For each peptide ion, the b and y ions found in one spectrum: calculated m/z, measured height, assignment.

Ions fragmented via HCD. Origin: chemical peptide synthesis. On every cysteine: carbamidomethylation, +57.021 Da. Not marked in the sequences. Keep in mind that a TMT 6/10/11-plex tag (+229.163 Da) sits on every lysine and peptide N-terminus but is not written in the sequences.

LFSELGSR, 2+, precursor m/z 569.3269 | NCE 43
(706.397 m/z, 100) <b4+>
(795.400 m/z, 56) <y7+>
(432.257 m/z, 55) <y4+>
(175.119 m/z, 44) <y1+>
(343.254 m/z, 43) <b1+>
(876.503 m/z, 28) <b6+>
(819.481 m/z, 26) <b5+>
(577.355 m/z, 24) <b3+>
(490.323 m/z, 23) <b2+>
(648.331 m/z, 20) <y6+>
(319.172 m/z, 8) <y3+>
(561.299 m/z, 7) <y5+>
(262.151 m/z, 5) <y2+>
(398.203 m/z, 1) <y7++>

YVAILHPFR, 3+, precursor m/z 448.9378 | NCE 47
(393.234 m/z, 100) <b1+>
(492.302 m/z, 99) <b2+>
(563.339 m/z, 98) <b3+>
(175.119 m/z, 89) <y1+>
(419.240 m/z, 66) <y3+>
(322.187 m/z, 18) <y2+>
(676.423 m/z, 11) <b4+>
(556.299 m/z, 9) <y4+>
(210.124 m/z, 4) <y3++>
(278.653 m/z, 3) <y4++>
(669.383 m/z, 3) <y5+>

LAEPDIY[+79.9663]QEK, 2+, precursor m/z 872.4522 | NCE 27
(543.334 m/z, 100) <b3+>
(1201.570 m/z, 48) <y7+>
(343.254 m/z, 29) <b1+>
(414.291 m/z, 26) <b2+>
(755.414 m/z, 24) <b5+>
(376.276 m/z, 22) <y1+>
(989.491 m/z, 18) <y5+>
(1401.650 m/z, 10) <y9+>
(868.498 m/z, 6) <b6+>
(876.407 m/z, 6) <y4+>
(505.318 m/z, 5) <y2+>
(601.289 m/z, 5) <y7++>
(1368.629 m/z, 5) <b9+>
(633.377 m/z, 4) <y3+>
(1330.613 m/z, 3) <y8+>
(1111.527 m/z, 2) <b7+>
(640.387 m/z, 1) <b4+>
(701.329 m/z, 1) <y9++>
(1239.586 m/z, 1) <b8+>

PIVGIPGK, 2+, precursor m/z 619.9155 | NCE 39
(530.350 m/z, 100) <y3+>
(596.397 m/z, 33) <b4+>
(440.307 m/z, 28) <b2+>
(709.481 m/z, 21) <b5+>
(539.375 m/z, 18) <b3+>
(700.456 m/z, 15) <y5+>
(376.276 m/z, 12) <y1+>
(799.524 m/z, 8) <y6+>
(643.434 m/z, 5) <y4+>
(433.297 m/z, 4) <y2+>
(327.223 m/z, 2) <b1+>
(912.608 m/z, 1) <y7+>

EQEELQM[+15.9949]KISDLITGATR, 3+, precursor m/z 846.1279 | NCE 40
(731.441 m/z, 100) <y7+>
(745.357 m/z, 63) <b4+>
(175.119 m/z, 44) <y1+>
(933.500 m/z, 43) <y9+>
(359.213 m/z, 39) <b1+>
(846.468 m/z, 38) <y8+>
(858.441 m/z, 36) <b5+>
(986.499 m/z, 34) <b6+>
(616.314 m/z, 32) <b3+>
(1046.584 m/z, 29) <y10+>
(487.271 m/z, 24) <b2+>
(505.273 m/z, 21) <y5+>
(404.225 m/z, 18) <y4+>
(702.425 m/z, 16) <y11++>
(618.357 m/z, 13) <y6+>
(903.471 m/z, 13) <b11++>
(276.167 m/z, 6) <y2+>
(745.900 m/z, 6) <b8++>
(960.013 m/z, 6) <b12++>
(845.958 m/z, 5) <b10++>
(347.204 m/z, 4) <y3+>
(802.442 m/z, 4) <b9++>
(1403.842 m/z, 4) <y11+>
(1016.555 m/z, 3) <b13++>
(1181.632 m/z, 3) <b17++>
(896.514 m/z, 2) <y14++>
(1025.556 m/z, 2) <y16++>

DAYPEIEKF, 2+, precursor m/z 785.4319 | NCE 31
(991.566 m/z, 100) <y6+>
(579.298 m/z, 81) <b3+>
(702.892 m/z, 32) <b8++>
(345.197 m/z, 31) <b1+>
(416.234 m/z, 31) <b2+>
(1225.667 m/z, 29) <y8+>
(523.344 m/z, 25) <y2+>
(805.393 m/z, 19) <b5+>
(1154.630 m/z, 19) <y7+>
(1047.520 m/z, 18) <b7+>
(765.471 m/z, 16) <y4+>
(652.387 m/z, 13) <y3+>
(918.477 m/z, 13) <b6+>
(894.513 m/z, 6) <y5+>

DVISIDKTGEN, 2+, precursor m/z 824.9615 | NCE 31
(758.935 m/z, 100) <b10++>
(345.197 m/z, 96) <b1+>
(777.430 m/z, 72) <y5+>
(872.493 m/z, 62) <b6+>
(444.266 m/z, 60) <b2+>
(557.350 m/z, 55) <b3+>
(615.379 m/z, 40) <b7++>
(665.903 m/z, 36) <b8++>
(644.382 m/z, 28) <b4+>
(1092.573 m/z, 26) <y8+>
(694.414 m/z, 21) <b9++>
(892.457 m/z, 19) <y6+>
(757.466 m/z, 15) <b5+>
(1304.726 m/z, 14) <y10+>
(1205.657 m/z, 12) <y9+>
(1005.541 m/z, 9) <y7+>

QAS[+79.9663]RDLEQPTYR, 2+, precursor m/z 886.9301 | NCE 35
(175.119 m/z, 100) <y1+>
(664.341 m/z, 73) <y5+>
(906.468 m/z, 68) <y7+>
(358.229 m/z, 49) <b1+>
(536.283 m/z, 46) <y4+>
(429.266 m/z, 29) <b2+>
(1021.495 m/z, 24) <y8+>
(793.384 m/z, 20) <y6+>
(338.182 m/z, 15) <y2+>
(867.392 m/z, 7) <b5+>

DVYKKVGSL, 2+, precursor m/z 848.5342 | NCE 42
(345.197 m/z, 100) <b1+>
(444.266 m/z, 44) <b2+>
(661.426 m/z, 35) <b5++>
(964.587 m/z, 33) <b4+>
(607.329 m/z, 29) <b3+>
(676.439 m/z, 29) <y8++>
(732.482 m/z, 24) <y5+>
(710.960 m/z, 11) <b6++>
(1252.803 m/z, 11) <y7+>
(782.987 m/z, 10) <b8++>
(739.471 m/z, 9) <b7++>
(1089.740 m/z, 9) <y6+>
(626.905 m/z, 7) <y7++>
(1351.871 m/z, 6) <y8+>
(482.797 m/z, 4) <b4++>
(545.373 m/z, 4) <y6++>
(1321.845 m/z, 4) <b5+>

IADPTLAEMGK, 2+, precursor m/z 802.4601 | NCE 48
(529.318 m/z, 100) <b3+>
(343.254 m/z, 62) <b1+>
(414.291 m/z, 31) <b2+>
(433.297 m/z, 26) <y2+>
(564.338 m/z, 19) <y3+>
(376.276 m/z, 14) <y1+>
(764.417 m/z, 9) <y5+>
(693.380 m/z, 8) <y4+>
(727.419 m/z, 8) <b5+>
(1075.602 m/z, 7) <y8+>
(840.503 m/z, 5) <b6+>
(877.501 m/z, 4) <y6+>
(911.540 m/z, 4) <b7+>
(626.371 m/z, 3) <b4+>
(978.549 m/z, 3) <y7+>
(1040.583 m/z, 2) <b8+>

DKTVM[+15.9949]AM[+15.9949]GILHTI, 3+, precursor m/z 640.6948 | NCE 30
(775.938 m/z, 100) <b10++>
(719.396 m/z, 99) <b9++>
(662.854 m/z, 55) <b8++>
(370.208 m/z, 50) <y3+>
(233.150 m/z, 35) <y2+>
(451.789 m/z, 23) <b4++>
(345.197 m/z, 19) <b1+>
(560.825 m/z, 16) <b6++>
(525.307 m/z, 12) <b5++>
(483.293 m/z, 10) <y4+>
(844.467 m/z, 9) <b11++>
(351.731 m/z, 5) <b2++>
(402.255 m/z, 5) <b3++>
(132.102 m/z, 4) <y1+>
(788.444 m/z, 2) <y12++>

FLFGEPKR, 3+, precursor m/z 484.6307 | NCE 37
(315.218 m/z, 100) <y3++>
(490.323 m/z, 56) <b2+>
(175.119 m/z, 48) <y1+>
(694.413 m/z, 41) <b4+>
(377.239 m/z, 39) <b1+>
(823.455 m/z, 37) <b5+>
(538.327 m/z, 28) <y7++>
(639.387 m/z, 25) <b7++>
(637.391 m/z, 21) <b3+>
(481.785 m/z, 14) <y6++>
(629.430 m/z, 7) <y3+>
(815.494 m/z, 7) <y5+>
(962.562 m/z, 6) <y6+>
(1075.646 m/z, 5) <y7+>
(408.250 m/z, 4) <y5++>
(379.740 m/z, 1) <y4++>

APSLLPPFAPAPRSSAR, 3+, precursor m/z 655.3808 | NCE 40
(598.376 m/z, 100) <b4+>
(301.207 m/z, 76) <b1+>
(711.460 m/z, 72) <b5+>
(627.341 m/z, 67) <y12++>
(485.292 m/z, 38) <b3+>
(175.119 m/z, 32) <y1+>
(1253.675 m/z, 24) <y12+>
(578.815 m/z, 20) <y11++>
(832.468 m/z, 19) <y16++>
(841.464 m/z, 15) <y8+>
(421.236 m/z, 13) <y8++>
(1156.622 m/z, 12) <y11+>
(420.220 m/z, 6) <y4+>
(456.754 m/z, 6) <y9++>
(683.883 m/z, 6) <y13++>
(912.501 m/z, 5) <y9+>
(337.191 m/z, 4) <y6++>
(673.374 m/z, 4) <y6+>
(1059.569 m/z, 4) <y10+>
(333.188 m/z, 3) <y3+>
(398.260 m/z, 3) <b2+>
(530.288 m/z, 3) <y10++>
(740.425 m/z, 3) <y14++>
(246.156 m/z, 2) <y2+>
(783.941 m/z, 2) <y15++>
(744.411 m/z, 1) <y7+>
(859.993 m/z, 1) <b15++>
(1366.759 m/z, 1) <y13+>

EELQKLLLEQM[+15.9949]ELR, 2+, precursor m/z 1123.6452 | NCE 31
(288.203 m/z, 100) <y2+>
(175.119 m/z, 75) <y1+>
(488.255 m/z, 48) <b2+>
(1199.740 m/z, 48) <b6+>
(692.340 m/z, 46) <y5+>
(1312.824 m/z, 46) <b7+>
(359.213 m/z, 42) <b1+>
(1554.951 m/z, 42) <b9+>
(729.398 m/z, 40) <b4+>
(1086.656 m/z, 40) <b5+>
(1425.908 m/z, 40) <b8+>
(601.339 m/z, 35) <b3+>
(944.542 m/z, 33) <y13++>
(880.021 m/z, 31) <y12++>
(934.466 m/z, 29) <y7+>
(1047.550 m/z, 25) <y8+>
(1160.634 m/z, 19) <y9+>
(417.246 m/z, 17) <y3+>
(821.382 m/z, 17) <y6+>
(842.008 m/z, 17) <b10++>
(1036.589 m/z, 17) <b13++>
(656.916 m/z, 15) <b7++>
(777.979 m/z, 15) <b9++>
(1517.892 m/z, 12) <y10+>